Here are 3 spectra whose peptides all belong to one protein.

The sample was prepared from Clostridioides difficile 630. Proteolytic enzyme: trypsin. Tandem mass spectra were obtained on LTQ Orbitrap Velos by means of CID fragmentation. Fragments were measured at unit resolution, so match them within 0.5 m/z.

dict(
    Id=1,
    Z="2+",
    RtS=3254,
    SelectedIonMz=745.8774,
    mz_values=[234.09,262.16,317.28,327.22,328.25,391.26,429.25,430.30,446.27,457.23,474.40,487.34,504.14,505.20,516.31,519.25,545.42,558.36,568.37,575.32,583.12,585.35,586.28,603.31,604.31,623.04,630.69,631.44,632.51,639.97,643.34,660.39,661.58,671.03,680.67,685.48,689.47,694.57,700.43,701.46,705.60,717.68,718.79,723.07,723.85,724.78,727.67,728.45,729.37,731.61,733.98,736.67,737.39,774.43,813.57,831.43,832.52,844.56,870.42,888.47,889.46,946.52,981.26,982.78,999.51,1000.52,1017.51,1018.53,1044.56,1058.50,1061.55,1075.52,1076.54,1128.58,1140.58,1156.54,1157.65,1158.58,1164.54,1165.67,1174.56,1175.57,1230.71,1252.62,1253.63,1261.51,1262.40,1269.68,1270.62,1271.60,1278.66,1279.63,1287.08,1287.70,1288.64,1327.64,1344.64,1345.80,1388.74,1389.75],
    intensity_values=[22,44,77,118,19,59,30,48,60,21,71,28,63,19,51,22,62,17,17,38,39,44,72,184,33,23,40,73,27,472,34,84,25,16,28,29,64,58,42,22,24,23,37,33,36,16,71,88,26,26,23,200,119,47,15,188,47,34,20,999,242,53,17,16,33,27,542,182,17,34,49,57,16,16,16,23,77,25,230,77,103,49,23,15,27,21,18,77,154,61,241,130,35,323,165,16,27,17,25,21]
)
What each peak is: y9 888.47 | y10 1017.51 | y12++ 639.97 | b12 1287.70 | y9 iso1 889.46 | y12 1278.66 | y11 1164.54 | precursor-H2O++ 736.67 | y8 or b8 831.43 | b5 603.31 | y10 iso1 1018.53 | b12 iso1 1288.64 | b12-NH3 1270.62 | y12 iso1 1279.63 | b3 327.22 | b11 1174.56 | y6 or b6 660.39 | y3 317.28 | b12-H2O 1269.68 | y11 iso1 1165.67 | b5-NH3 586.28 | b4 474.40 | y5 545.42 | b12-NH3 iso1 1271.60 | a4 446.27 | b9 946.52 | b11 iso1 1175.57 | b10 1061.55 | y4 430.30 | y7 774.43 | b5-H2O 585.35 | b7-NH3 700.43 | a5 575.32 | b5 iso1 604.31 | y10-H2O 999.51 | b13 1344.64 | b11-H2O 1156.54 | b7-NH3 iso1 701.46 | b4-NH3 457.23 | y9-H2O 870.42 | b13 iso1 1345.80 | b13-NH3 1327.64
Rank 1: LVNFEGGNDDLIGK (confidence 99%)

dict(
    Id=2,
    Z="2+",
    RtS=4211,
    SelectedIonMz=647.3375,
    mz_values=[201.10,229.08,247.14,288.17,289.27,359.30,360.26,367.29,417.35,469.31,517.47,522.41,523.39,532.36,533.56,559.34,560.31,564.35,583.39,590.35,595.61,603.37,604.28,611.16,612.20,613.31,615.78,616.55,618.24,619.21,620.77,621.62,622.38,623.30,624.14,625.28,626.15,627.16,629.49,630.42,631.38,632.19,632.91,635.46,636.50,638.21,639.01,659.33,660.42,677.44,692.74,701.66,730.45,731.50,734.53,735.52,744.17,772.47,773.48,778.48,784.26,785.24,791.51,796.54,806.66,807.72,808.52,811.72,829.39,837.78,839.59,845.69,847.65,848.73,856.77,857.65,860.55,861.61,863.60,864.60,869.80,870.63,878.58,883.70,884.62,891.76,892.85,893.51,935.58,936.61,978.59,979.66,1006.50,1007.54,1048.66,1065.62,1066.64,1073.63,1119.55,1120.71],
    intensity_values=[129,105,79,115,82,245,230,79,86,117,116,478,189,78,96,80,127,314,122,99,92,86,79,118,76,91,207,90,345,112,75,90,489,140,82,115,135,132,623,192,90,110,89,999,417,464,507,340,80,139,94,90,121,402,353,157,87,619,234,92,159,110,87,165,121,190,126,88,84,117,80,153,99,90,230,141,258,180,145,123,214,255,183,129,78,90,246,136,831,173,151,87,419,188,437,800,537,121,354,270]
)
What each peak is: y5 635.46 | b8 935.58 | y9 1065.62 | b7 772.47 | y9 iso1 1066.64 | y4 522.41 | precursor-H2O++ 638.21 | b9 1006.50 | y5 iso1 636.50 | b10 1119.55 | y6 734.53 | b6 659.33 | b10 iso1 1120.71 | y3 359.30 | b7 iso1 773.48 | y4 iso1 523.39 | b9 iso1 1007.54 | b8 iso1 936.61 | y6 iso1 735.52 | y8 978.59 | y7 863.60 | a2 201.10 | b5 560.31 | a3 or y2 288.17 | b2 229.08 | y9++ 533.56 | y8 iso1 979.66 | b6 iso1 660.42 | a5 532.36
Rank 1: DISDEVIYAIR (confidence 99%)

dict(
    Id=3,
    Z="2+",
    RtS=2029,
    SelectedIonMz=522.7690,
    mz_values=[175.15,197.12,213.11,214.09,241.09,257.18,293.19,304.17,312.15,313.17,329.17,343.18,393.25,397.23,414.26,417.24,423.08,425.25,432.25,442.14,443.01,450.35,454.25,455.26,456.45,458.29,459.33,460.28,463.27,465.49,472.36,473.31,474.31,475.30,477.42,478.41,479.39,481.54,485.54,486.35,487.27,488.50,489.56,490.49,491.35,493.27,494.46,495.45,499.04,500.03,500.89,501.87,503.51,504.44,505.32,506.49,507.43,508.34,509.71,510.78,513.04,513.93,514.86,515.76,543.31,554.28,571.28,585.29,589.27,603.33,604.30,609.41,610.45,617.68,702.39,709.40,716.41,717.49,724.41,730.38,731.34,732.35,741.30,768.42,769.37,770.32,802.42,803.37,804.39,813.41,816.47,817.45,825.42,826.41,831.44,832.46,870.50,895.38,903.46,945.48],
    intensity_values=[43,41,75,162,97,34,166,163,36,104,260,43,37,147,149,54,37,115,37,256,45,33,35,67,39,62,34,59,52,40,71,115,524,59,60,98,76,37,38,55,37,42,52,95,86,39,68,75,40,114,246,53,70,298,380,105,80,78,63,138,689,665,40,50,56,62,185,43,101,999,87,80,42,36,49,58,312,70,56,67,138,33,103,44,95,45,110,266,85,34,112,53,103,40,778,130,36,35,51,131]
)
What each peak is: y5 603.33 | y7 831.44 | y4 474.31 | y6 716.41 | b3 329.17 | b4 442.14 | b5 571.28 | y2 304.17 | b2 214.09 | a4 414.26 | y8 945.48 | y7 iso1 832.46 | y8++ 473.31 | b4-NH3 425.25 | b7 741.30 | y5 iso1 604.30 | y6 iso1 717.49 | b5-NH3 554.28 | y4 iso1 475.30 | b7-NH3 724.41 | a5 543.31 | y3 417.24 | b4 iso1 443.01 | y5-H2O 585.29 | y1 175.15 | b2-NH3 197.12 | b8 870.50 | b3-NH3 312.15 | y7-H2O 813.41
Rank 1: VNDIEGIER (confidence 99%)

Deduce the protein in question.
tRNA-2-methylthio-N(6)-dimethylallyladenosine synthase (miaB, Q187U6).

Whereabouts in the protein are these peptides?
VNDIEGIER (260-268), DISDEVIYAIR (278-288), LVNFEGGNDDLIGK (444-457).

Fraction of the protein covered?
7%, that is 34 of 478 residues.